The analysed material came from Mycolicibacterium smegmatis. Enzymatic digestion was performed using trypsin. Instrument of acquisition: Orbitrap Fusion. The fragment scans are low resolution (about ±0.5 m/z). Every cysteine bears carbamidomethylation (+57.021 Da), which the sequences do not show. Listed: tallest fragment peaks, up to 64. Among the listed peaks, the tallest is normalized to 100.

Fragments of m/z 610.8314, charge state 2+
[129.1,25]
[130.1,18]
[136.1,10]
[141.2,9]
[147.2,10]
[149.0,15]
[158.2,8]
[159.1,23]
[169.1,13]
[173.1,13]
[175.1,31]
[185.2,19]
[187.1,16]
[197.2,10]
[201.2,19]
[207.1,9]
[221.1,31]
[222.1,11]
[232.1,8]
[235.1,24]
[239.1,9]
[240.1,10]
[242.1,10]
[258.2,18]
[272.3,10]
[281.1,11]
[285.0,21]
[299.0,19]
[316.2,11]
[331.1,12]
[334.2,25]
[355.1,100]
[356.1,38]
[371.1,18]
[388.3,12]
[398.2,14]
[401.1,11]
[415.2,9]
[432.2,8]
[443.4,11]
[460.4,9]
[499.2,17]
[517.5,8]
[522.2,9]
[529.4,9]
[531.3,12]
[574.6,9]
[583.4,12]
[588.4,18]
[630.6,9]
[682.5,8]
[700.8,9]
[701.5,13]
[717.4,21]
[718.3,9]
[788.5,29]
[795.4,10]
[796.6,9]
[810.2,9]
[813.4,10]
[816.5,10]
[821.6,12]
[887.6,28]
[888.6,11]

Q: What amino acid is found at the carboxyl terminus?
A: Lysine (K).

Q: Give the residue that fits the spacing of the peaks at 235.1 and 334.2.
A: Subtraction gives 99.1, which matches the residue mass of valine (V) (99.1).

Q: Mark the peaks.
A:
129.1: y1-18
147.2: y1
207.1: a2
235.1: b2
316.2: b3-18
334.2: b3
388.3: y3
415.2: b4-18
517.5: y4
588.4: y5
701.5: y6
788.5: y7
887.6: y8
888.6: y8+i

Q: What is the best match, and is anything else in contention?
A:
1) M(+15.99)SVVSIAEQLK 99%

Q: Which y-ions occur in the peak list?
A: y1, y3, y4, y5, y6, y7 and y8.

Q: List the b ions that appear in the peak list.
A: b2 and b3.